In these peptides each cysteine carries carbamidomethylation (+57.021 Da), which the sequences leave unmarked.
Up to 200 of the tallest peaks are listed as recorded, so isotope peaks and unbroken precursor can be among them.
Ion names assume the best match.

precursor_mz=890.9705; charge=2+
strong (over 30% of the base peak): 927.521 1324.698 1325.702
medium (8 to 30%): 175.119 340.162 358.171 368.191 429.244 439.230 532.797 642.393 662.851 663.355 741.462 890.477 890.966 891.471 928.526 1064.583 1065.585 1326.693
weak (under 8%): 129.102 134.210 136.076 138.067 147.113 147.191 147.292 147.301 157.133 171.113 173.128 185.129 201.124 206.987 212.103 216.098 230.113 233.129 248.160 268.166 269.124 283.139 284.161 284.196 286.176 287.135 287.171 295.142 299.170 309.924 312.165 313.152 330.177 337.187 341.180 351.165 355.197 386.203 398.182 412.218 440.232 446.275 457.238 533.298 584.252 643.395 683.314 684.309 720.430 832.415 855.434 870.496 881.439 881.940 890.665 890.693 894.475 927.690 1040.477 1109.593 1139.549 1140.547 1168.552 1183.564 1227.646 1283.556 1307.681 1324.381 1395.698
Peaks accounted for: 175.12 y1 +R, 446.28 y4 +SLA, 642.39 y6 +PV, 741.46 y7 +V, 870.50 y8 +E, 927.52 y9 +G, 1064.58 y10 +H, 532.80 y10 2+, 1227.65 y11 +Y, 1324.70 y12 +P, 662.85 y12 2+, 230.11 b3 +AAS, 358.17 b5 +AG, 457.24 b6 +V, 1040.48 b11, 1139.55 b12 +V, 429.24 y4-NH3, 1307.68 y12-NH3, 212.10 b3-H2O, 283.14 b4-H2O, 340.16 b5-H2O, 439.23 b6-H2O, 330.18 a5, 890.97 prec 2+, 157.13 internal-LA-CO, 173.13 internal-SL-CO, 185.13 internal-LA, 201.12 internal-SL, 216.10 internal-SAG, 284.16 internal-PVS, 287.14 internal-ASAG, 398.18 internal-PYH, 683.31 internal-PYHGEV, 136.08 Y immonium, 440.23 b6-H2O M+1, 533.30 y10 2+ M+1, 643.40 y6 M+1, 663.36 y12 2+ M+1, 891.47 prec 2+ M+1, 928.53 y9 M+1, 1065.59 y10 M+1, 1140.55 b12 M+1, 1325.70 y12 M+1
Assignment: AASAGVPYHGEVPVSLAR (almost certain)
Formula: C79H125N23O24
Mass error: -0.2 ppm
Explained intensity: 74%
Bond coverage: 11 of 17
Species: Mus musculus
Neutral mass: 1779.926 Da

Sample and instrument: The sample material stems from Mus musculus. Sample conditions: material: whole brain lysate immunoprecipitate; treatment: anti-Gαo IP, GDP; dose: 100 µM nucleotide; extract: gel plug in-gel tryptic digest. Protein digestion was performed with trypsin. Instrument = Q Exactive Plus; fragmentation = HCD.